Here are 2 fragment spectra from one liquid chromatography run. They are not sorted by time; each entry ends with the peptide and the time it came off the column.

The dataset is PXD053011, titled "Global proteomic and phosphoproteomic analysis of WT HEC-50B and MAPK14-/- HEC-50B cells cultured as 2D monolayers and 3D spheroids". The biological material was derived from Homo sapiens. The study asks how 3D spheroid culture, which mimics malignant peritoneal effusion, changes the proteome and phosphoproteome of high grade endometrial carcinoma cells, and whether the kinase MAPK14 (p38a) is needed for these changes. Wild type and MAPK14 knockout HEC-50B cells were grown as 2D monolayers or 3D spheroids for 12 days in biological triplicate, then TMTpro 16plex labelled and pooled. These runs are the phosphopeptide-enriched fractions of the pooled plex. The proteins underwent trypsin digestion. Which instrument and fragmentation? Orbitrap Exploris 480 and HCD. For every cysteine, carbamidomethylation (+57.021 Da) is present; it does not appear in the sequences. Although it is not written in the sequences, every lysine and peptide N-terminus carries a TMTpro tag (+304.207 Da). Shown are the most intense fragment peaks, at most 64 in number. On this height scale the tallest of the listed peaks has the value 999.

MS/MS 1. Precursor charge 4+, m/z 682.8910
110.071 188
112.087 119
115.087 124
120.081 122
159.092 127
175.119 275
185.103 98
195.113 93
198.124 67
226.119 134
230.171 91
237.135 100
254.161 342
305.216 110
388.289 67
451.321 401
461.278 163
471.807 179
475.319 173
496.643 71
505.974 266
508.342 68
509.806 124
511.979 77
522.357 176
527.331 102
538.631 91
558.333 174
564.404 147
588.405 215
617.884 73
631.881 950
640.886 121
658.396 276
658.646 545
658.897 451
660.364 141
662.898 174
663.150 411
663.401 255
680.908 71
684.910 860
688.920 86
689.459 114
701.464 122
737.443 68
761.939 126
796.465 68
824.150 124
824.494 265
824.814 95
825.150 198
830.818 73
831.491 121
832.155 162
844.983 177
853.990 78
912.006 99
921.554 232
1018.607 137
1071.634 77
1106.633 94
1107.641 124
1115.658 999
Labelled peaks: 175.119 = y1, 527.331 = y5, 824.494 = y8, 921.554 = y9, 461.278 = y9^2+, 1018.607 = y10, 509.806 = y10^2+, 1115.658 = y11, 558.333 = y11^2+, 684.910 = y13^2+, 475.319 = b2, 588.405 = b3, 689.459 = b4, 471.807 = b6^2+, 538.631 = b12^3+, 796.465 = y16-H3PO4^2+, 844.983 = y17-H3PO4^2+, 631.881 = b10-H3PO4^2+, 658.396 = parent-H3PO4^4+, 195.113 = int PP, 254.161 = int PR, 112.087 = Imm-R-NH3, 305.216 = tag ion, 658.646 = parent-H3PO4^4+ M+1, 658.897 = parent-H3PO4^4+ M+2
Peptide call: GLLTPRPPGS(+79.97)PRPPPPVTPAALR
P(correct): 0.99
tR = 58.7 min

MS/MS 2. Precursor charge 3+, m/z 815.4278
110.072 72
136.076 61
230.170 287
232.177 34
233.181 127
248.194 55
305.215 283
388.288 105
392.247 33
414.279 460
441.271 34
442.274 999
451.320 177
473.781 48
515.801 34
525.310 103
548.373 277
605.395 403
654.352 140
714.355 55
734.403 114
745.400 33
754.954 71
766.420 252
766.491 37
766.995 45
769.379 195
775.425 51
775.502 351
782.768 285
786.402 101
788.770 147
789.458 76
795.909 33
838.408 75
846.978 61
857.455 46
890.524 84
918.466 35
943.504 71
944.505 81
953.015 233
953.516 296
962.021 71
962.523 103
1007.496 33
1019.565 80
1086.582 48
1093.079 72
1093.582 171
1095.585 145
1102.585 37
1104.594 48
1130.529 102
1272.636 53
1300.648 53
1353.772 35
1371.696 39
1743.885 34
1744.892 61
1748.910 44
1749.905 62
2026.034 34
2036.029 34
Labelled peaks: 451.320 = y1, 548.373 = y2, 605.395 = y3, 775.502 = y5, 890.524 = y6, 1019.565 = y7, 754.954 = y9^2+, 442.274 = b1, 654.352 = b3, 769.379 = b4, 789.458 = y10-H3PO4^2+, 846.978 = y11-H3PO4^2+, 953.015 = y13-H3PO4^2+, 838.408 = b5-H3PO4, 786.402 = b9-H3PO4^2+, 414.279 = a1, 782.768 = parent-H3PO4^3+, 734.403 = int GKED, 110.072 = Imm-H, 305.215 = tag ion, 953.516 = y13-H3PO4^2+ M+1
Peptide call: HPDDS(+79.97)GKEDGLGPK
P(correct): 0.99
tR = 39.8 min